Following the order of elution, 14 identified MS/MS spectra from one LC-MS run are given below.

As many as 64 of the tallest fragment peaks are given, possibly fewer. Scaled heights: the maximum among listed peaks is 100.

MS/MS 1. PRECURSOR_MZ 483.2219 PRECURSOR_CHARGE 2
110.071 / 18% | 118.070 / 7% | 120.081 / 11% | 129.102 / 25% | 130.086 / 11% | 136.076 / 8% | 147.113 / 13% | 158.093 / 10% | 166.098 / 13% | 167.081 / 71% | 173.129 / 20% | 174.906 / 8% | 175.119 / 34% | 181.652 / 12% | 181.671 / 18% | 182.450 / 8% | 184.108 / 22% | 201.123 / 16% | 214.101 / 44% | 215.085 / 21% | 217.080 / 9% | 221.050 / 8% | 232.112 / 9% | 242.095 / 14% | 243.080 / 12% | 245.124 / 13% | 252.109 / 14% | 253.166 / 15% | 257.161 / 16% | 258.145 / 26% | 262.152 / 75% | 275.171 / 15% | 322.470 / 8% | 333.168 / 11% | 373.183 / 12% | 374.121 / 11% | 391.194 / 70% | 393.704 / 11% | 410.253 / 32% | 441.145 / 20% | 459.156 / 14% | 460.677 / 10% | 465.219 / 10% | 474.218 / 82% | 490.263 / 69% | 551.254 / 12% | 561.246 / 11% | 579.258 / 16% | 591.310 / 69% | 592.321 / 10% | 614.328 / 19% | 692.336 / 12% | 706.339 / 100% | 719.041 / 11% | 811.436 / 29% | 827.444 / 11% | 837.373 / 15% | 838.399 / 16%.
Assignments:
m/z 175.119: y1+
m/z 262.152: y2+
m/z 391.194: y3+
m/z 490.263: y4+
m/z 591.310: y5+
m/z 706.339: y6+
m/z 837.373: y7+
m/z 158.093: y1-NH3+
m/z 245.124: y2-NH3+
m/z 373.183: y3-H2O+
m/z 242.095: b2-H2O+
m/z 243.080: b2-NH3+
m/z 459.156: b4-NH3+
m/z 232.112: a2+
m/z 474.218: p-H2O++
m/z 173.129: TV-CO internal
m/z 201.123: TV internal
m/z 217.080: DT internal
Top candidate: QMDTVESR - secure

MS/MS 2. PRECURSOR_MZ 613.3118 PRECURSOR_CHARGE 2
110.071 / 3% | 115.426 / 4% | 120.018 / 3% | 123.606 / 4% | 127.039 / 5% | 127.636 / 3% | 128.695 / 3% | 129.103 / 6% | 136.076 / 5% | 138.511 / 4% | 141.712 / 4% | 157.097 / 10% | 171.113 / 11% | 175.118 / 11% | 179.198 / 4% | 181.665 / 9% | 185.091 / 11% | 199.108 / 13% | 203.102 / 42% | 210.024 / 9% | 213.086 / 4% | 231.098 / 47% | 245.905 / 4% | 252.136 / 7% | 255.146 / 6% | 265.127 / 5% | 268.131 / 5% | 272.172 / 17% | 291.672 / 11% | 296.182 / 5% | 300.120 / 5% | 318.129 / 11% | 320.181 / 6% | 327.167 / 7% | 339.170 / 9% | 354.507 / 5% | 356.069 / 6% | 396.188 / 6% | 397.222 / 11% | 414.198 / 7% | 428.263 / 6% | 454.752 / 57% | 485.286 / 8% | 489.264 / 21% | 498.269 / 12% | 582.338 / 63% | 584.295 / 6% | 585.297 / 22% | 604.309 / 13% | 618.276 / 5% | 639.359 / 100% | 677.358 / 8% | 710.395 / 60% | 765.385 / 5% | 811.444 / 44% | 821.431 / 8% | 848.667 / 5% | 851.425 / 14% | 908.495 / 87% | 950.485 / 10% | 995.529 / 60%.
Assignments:
m/z 175.118: y1+
m/z 272.172: y2+
m/z 428.263: y4+
m/z 485.286: y5+
m/z 582.338: y6+
m/z 291.672: y6++
m/z 639.359: y7+
m/z 320.181: y7++
m/z 710.395: y8+
m/z 811.444: y9+
m/z 908.495: y10+
m/z 454.752: y10++
m/z 995.529: y11+
m/z 498.269: y11++
m/z 231.098: b2+
m/z 318.129: b3+
m/z 255.146: y2-NH3+
m/z 397.222: y9-H2O++
m/z 489.264: y11-H2O++
m/z 213.086: b2-H2O+
m/z 300.120: b3-H2O+
m/z 203.102: a2+
m/z 604.309: p-H2O++
m/z 129.103: GV-CO internal
m/z 157.097: GV internal
m/z 171.113: PT-CO internal
m/z 185.091: SP internal
m/z 199.108: PT internal
m/z 327.167: PTAG internal
Top candidate: TESPTAGPGGVPR - secure

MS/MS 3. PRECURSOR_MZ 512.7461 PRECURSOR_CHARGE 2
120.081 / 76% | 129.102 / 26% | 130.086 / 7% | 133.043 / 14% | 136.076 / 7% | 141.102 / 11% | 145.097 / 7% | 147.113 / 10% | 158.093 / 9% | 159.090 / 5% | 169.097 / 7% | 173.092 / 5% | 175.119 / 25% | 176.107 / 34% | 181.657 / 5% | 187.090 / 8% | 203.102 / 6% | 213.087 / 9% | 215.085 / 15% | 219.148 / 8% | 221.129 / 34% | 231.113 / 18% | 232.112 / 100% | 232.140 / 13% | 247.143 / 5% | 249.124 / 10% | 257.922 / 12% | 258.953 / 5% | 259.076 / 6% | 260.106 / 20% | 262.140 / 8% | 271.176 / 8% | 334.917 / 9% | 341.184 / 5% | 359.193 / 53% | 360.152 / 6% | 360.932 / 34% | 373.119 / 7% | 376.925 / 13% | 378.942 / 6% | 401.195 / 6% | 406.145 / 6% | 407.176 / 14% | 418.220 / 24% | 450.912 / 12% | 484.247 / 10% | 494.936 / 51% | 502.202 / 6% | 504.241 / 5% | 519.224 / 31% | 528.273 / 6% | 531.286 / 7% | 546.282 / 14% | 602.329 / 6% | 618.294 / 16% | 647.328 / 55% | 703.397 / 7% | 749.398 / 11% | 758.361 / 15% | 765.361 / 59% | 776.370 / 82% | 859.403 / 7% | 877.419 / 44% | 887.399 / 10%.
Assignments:
m/z 175.119: y1+
m/z 232.140: y2+
m/z 418.220: y3+
m/z 546.282: y4+
m/z 647.328: y5+
m/z 776.370: y6+
m/z 877.419: y7+
m/z 249.124: b2+
m/z 158.093: y1-NH3+
m/z 401.195: y3-NH3+
m/z 758.361: y6-H2O+
m/z 859.403: y7-H2O+
m/z 231.113: b2-H2O+
m/z 360.152: b3-H2O+
m/z 221.129: a2+
m/z 120.081: imm(F)
m/z 159.090: imm(W)
Top candidate: FTETQWGR - secure
Probable second peptide in the scan: C(cam)VFVC(cam)PDK [z=2] - y1+ 147.113, b2+ 260.106, y2+ 262.140, y3+ 359.193, b3+ 407.176, y4+ 519.224, y5+ 618.294, y6+ 765.361

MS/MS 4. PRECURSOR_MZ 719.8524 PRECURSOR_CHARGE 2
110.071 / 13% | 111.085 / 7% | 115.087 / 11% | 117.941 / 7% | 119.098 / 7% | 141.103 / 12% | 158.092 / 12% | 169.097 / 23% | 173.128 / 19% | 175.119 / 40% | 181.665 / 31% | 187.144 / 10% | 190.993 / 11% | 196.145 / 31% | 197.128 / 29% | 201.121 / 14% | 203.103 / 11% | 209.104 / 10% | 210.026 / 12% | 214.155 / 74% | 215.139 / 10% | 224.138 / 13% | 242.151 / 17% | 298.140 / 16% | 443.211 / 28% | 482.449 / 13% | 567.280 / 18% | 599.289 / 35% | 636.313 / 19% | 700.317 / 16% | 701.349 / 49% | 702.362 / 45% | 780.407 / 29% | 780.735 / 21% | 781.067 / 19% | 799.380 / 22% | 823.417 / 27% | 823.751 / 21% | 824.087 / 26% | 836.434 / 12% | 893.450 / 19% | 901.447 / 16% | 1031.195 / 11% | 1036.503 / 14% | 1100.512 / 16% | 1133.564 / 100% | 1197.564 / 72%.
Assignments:
m/z 175.119: y1+
m/z 700.317: y6+
m/z 799.380: y7+
m/z 1100.512: y10+
m/z 1197.564: y11+
m/z 599.289: y11++
m/z 242.151: b2+
m/z 158.092: y1-NH3+
m/z 636.313: y6-CH4SO+
m/z 836.434: y8-CH4SO+
m/z 1133.564: y11-CH4SO+
m/z 224.138: b2-H2O+
m/z 214.155: a2+
m/z 298.140: PAE internal
Top candidate: QIPAETVM(ox)YSAGR - probable

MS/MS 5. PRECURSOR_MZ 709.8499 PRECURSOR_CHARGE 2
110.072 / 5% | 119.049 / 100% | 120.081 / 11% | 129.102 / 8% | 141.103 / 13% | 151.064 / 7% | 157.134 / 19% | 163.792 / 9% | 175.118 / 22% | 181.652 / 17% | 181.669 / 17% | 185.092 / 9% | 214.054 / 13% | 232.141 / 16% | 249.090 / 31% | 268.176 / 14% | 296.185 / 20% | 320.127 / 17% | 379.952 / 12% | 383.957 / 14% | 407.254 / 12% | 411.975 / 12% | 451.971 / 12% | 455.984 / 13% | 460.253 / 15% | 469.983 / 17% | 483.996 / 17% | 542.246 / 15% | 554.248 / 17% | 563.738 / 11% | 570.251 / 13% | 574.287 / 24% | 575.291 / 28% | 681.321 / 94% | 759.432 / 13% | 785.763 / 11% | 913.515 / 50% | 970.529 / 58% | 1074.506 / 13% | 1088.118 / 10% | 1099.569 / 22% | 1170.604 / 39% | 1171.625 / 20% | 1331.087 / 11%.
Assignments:
m/z 175.118: y1+
m/z 232.141: y2+
m/z 460.253: y4+
m/z 759.432: y7+
m/z 913.515: y9+
m/z 970.529: y10+
m/z 1099.569: y11+
m/z 1170.604: y12+
m/z 249.090: b2+
m/z 320.127: b3+
m/z 185.092: b2-CH4SO+
Top candidate: TM(ox)AEGPGSIVVEGR - secure

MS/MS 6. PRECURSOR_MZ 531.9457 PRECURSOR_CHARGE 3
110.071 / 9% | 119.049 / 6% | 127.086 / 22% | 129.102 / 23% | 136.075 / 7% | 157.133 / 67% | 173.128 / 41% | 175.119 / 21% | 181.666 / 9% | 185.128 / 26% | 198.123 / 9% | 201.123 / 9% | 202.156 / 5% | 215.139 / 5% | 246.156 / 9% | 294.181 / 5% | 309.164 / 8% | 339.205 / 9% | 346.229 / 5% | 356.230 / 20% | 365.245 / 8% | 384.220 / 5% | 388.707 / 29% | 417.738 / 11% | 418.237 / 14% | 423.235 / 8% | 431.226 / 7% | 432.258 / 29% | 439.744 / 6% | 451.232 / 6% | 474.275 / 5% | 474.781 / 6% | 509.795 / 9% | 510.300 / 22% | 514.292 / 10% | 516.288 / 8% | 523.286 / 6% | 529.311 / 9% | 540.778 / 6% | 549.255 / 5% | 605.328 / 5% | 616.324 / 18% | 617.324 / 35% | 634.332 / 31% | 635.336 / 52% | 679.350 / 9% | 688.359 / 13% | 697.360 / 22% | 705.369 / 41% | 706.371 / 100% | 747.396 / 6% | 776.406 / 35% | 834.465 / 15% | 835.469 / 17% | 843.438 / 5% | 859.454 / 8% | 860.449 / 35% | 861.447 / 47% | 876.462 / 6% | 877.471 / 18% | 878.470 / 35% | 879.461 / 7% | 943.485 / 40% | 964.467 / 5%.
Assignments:
m/z 175.119: y1+
m/z 432.258: y4+
m/z 529.311: y5+
m/z 943.485: y9+
m/z 540.778: y10++
m/z 697.360: y13++
m/z 201.123: b2+
m/z 514.292: b5+
m/z 688.359: y13-H2O++
m/z 173.128: a2+
m/z 110.071: imm(H)
Top candidate: TVELAHPSTEPLGSR - probable
Probable second peptide in the scan: VGMPYVNQR [z=2] - y4+ 516.288, y5+ 679.350, y6+ 776.406, y8+ 964.467

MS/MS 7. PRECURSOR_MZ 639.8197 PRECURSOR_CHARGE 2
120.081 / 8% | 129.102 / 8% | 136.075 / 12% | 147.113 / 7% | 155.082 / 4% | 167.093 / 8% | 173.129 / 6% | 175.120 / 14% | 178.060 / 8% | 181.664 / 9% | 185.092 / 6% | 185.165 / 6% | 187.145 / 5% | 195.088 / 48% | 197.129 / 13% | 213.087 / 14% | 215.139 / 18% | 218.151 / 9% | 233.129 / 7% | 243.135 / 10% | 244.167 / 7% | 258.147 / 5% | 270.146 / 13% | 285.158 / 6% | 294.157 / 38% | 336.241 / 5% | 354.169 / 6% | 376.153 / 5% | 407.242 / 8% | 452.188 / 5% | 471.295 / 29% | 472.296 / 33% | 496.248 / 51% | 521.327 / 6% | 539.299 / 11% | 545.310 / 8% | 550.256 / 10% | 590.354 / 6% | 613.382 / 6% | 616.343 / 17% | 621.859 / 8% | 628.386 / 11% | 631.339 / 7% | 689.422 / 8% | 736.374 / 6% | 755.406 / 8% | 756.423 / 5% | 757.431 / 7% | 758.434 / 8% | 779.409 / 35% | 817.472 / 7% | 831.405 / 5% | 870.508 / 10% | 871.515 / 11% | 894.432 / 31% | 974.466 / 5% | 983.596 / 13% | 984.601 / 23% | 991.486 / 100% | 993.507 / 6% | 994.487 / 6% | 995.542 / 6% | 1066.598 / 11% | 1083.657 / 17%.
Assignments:
m/z 175.120: y1+
m/z 545.310: y4+
m/z 616.343: y5+
m/z 779.409: y6+
m/z 894.432: y7+
m/z 991.486: y8+
m/z 496.248: y8++
m/z 974.466: y8-NH3+
m/z 270.146: b3-H2O+
m/z 376.153: PDY internal
m/z 136.075: imm(Y)
Top candidate: SSIPDYAEQLR - secure
Probable second peptide in the scan: GHVLLEGVPGVAK [z=2] - y1+ 147.113, b2+ 195.088, y2+ 218.151, b3+ 294.157, b4+ 407.242, y5+ 471.295, y8+ 756.423

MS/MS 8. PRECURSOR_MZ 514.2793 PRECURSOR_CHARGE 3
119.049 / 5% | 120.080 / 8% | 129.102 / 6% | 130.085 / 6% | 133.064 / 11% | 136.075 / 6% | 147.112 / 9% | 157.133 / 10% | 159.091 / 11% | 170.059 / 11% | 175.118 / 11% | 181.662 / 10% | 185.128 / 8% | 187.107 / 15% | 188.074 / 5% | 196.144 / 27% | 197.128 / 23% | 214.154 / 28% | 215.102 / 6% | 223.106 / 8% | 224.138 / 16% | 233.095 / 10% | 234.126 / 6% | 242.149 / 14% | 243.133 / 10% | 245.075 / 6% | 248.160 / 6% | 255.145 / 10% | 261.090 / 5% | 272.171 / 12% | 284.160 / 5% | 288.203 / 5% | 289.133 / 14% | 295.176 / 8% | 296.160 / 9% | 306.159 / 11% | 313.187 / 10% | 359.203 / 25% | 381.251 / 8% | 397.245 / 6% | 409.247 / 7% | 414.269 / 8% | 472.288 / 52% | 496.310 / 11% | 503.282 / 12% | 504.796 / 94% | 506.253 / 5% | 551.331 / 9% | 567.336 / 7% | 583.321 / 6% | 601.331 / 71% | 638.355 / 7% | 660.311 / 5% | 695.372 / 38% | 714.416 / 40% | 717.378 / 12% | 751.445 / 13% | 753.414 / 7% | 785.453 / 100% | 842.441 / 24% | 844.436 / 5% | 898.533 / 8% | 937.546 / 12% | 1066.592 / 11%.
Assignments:
m/z 147.112: y1+
m/z 503.282: y5+
m/z 717.378: y7+
m/z 284.160: b3+
m/z 397.245: b4+
m/z 496.310: b5+
m/z 753.414: b8+
m/z 129.102: y1-H2O+
m/z 130.085: y1-NH3+
Top candidate: SPVIVAADADVDVAAK - probable
Probable second peptide in the scan: QLALELSPR [z=2] - y1+ 175.118, b2+ 242.149, y2+ 272.171, b3+ 313.187, y3+ 359.203, y4+ 472.288, y5+ 601.331, y6+ 714.416, y7+ 785.453, y8+ 898.533

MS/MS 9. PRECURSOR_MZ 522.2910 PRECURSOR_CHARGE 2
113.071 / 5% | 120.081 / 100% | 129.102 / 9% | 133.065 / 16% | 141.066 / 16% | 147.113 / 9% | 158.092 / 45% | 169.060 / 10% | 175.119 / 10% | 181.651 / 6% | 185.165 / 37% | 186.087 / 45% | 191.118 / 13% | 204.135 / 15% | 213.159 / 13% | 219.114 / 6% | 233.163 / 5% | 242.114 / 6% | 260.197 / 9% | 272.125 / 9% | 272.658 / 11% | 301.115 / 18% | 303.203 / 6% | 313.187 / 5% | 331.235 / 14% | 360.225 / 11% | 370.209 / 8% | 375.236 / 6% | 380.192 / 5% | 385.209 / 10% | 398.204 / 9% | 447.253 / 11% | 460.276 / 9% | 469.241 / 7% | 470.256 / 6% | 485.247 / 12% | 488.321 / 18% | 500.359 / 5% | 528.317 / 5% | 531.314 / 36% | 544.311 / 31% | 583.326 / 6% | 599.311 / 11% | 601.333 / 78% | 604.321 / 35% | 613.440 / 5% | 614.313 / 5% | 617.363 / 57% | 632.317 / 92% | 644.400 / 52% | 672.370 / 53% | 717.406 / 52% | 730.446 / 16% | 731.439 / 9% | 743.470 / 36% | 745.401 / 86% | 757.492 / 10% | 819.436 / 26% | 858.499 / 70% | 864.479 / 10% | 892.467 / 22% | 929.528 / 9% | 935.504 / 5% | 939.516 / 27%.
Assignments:
m/z 147.113: y1+
m/z 260.197: y2+
m/z 331.235: y3+
m/z 460.276: y4+
m/z 531.314: y5+
m/z 644.400: y6+
m/z 743.470: y7+
m/z 858.499: y8+
m/z 929.528: y9+
m/z 186.087: b2+
m/z 301.115: b3+
m/z 129.102: y1-H2O+
m/z 169.060: b2-NH3+
m/z 158.092: a2+
m/z 272.125: AEA internal
m/z 385.209: LAEA internal
Top candidate: NADVLAEALK - secure
Probable second peptide in the scan: RPSGSFIFAGPSGVGK [z=3] - y2+ 204.135, y3+ 303.203, y4+ 360.225, b5+ 485.247, y6+ 544.311, y7+ 601.333, b6+ 632.317, y8+ 672.370, b7+ 745.401, y9+ 819.436, b8+ 892.467

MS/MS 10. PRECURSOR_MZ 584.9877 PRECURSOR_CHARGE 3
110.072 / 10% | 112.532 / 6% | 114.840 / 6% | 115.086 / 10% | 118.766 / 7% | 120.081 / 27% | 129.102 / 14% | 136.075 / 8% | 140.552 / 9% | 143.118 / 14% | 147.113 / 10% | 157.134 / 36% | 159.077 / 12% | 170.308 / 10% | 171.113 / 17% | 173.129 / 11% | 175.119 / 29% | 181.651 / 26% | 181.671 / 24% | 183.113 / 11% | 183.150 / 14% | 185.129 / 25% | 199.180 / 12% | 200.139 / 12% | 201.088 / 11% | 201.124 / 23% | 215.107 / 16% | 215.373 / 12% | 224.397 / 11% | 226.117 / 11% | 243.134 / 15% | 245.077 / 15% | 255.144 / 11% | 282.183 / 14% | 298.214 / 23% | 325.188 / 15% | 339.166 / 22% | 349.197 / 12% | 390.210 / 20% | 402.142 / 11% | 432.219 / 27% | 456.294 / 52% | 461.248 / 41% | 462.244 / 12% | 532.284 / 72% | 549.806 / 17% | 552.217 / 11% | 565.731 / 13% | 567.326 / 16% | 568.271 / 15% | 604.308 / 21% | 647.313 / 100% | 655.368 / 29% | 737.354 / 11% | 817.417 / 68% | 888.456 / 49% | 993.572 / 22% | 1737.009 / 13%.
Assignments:
m/z 175.119: y1+
m/z 390.210: y3+
m/z 461.248: y4+
m/z 532.284: y5+
m/z 647.313: y6+
m/z 817.417: y8+
m/z 888.456: y9+
m/z 185.129: b2+
m/z 298.214: b3+
m/z 655.368: b6+
m/z 993.572: b10+
m/z 157.134: a2+
m/z 143.118: GL-CO internal
m/z 159.077: AS internal
m/z 171.113: GL internal
m/z 245.077: DE internal
m/z 282.183: PLA internal
Top candidate: ALILDEPLAGLDAASQR - secure

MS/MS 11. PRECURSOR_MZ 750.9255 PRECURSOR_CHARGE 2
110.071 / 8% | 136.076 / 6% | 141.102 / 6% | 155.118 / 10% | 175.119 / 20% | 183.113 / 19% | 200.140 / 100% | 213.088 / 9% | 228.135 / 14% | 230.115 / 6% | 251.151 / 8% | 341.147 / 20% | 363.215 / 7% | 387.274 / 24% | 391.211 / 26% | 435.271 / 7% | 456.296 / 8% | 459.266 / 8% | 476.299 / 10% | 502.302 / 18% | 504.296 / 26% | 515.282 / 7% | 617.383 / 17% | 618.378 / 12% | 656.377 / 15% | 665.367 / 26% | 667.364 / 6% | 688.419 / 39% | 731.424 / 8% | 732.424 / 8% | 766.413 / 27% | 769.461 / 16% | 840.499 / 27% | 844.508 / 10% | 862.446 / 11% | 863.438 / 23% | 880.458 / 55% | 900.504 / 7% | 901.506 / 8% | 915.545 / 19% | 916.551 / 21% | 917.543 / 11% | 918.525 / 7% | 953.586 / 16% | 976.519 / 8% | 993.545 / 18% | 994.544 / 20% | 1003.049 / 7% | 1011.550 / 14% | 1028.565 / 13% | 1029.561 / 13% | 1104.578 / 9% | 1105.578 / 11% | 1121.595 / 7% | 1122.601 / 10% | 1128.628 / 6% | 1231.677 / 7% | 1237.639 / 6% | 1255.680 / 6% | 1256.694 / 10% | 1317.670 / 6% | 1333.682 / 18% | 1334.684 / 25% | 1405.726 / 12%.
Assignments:
m/z 175.119: y1+
m/z 456.296: y4+
m/z 656.377: y6+
m/z 769.461: y7+
m/z 840.499: y8+
m/z 953.586: y9+
m/z 1231.677: y11+
m/z 136.076: imm(Y)
Top candidate: AVVDYLAIAEPLAR - probable
Probable second peptide in the scan: NLPGVHILAPDQLNTYDVLR [z=3] - b2+ 228.135, y3+ 387.274, y4+ 502.302, y5+ 665.367, b7+ 731.424, y6+ 766.413, b8+ 844.508, y7+ 880.458, b9+ 915.545, y8+ 993.545, y9+ 1121.595, b12+ 1255.680, y11+ 1333.682

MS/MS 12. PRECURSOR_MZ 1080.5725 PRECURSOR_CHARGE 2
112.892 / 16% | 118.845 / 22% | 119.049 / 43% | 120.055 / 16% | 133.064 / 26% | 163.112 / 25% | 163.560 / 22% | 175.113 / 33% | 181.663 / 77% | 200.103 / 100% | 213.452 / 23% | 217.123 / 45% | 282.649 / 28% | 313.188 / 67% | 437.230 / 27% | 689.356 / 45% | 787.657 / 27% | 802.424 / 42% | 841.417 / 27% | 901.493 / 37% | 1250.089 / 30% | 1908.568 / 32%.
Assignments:
m/z 689.356: y7+
m/z 802.424: y8+
m/z 901.493: y9+
m/z 200.103: b2+
m/z 313.188: b3+
Top candidate: AQILAGFC(cam)DVALVIGADTTPK - probable

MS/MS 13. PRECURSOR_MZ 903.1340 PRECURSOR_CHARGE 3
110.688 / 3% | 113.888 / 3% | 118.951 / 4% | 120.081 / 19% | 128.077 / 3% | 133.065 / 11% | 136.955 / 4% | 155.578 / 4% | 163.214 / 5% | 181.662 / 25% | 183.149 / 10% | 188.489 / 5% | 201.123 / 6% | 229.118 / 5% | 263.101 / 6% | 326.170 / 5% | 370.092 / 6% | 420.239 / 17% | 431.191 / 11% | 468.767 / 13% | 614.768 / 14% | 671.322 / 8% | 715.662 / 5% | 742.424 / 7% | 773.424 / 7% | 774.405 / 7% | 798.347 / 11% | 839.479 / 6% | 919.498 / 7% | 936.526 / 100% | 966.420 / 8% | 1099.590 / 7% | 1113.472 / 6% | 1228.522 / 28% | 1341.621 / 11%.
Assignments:
m/z 742.424: y8+
m/z 839.479: y9+
m/z 420.239: y9++
m/z 936.526: y10+
m/z 468.767: y10++
m/z 798.347: b7+
m/z 966.420: b9+
m/z 1228.522: b11+
m/z 614.768: b11++
m/z 1341.621: b12+
m/z 671.322: b12++
m/z 919.498: y10-NH3+
m/z 201.123: DI-CO internal
m/z 229.118: DI internal
m/z 263.101: FD internal
m/z 431.191: PAFD internal
m/z 120.081: imm(F)
Top candidate: AAHPYEEPAFDIFALVPPPVGSGLGR - probable

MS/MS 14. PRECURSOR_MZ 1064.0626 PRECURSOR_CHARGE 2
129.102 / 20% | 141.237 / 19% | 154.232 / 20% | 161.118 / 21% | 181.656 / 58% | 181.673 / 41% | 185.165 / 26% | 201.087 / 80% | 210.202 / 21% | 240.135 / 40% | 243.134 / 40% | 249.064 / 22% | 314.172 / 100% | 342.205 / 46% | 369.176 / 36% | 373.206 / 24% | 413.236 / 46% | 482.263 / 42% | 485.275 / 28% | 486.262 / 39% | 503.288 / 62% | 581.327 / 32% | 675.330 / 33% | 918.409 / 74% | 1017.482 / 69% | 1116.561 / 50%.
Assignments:
m/z 503.288: y4+
m/z 675.330: y6+
m/z 918.409: y8+
m/z 1017.482: y9+
m/z 1116.561: y10+
m/z 201.087: b2+
m/z 314.172: b3+
m/z 413.236: b4+
m/z 129.102: y1-H2O+
m/z 485.275: y4-H2O+
m/z 486.262: y4-NH3+
m/z 243.134: EI internal
m/z 342.205: EIV internal
Top candidate: AEIVASVLEVVVNEGDQIDK - probable

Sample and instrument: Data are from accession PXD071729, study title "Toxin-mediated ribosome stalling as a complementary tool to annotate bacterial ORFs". The analysed material came from Mycobacterium tuberculosis H37Rv. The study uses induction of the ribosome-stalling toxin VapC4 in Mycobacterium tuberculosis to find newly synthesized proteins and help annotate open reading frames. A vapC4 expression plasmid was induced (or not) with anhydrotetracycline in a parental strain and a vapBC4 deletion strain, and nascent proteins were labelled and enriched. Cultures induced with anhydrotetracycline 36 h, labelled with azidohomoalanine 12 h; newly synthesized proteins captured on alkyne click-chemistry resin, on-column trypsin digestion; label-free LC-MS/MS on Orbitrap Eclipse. For digestion, trypsin was used. Measured on Orbitrap Eclipse.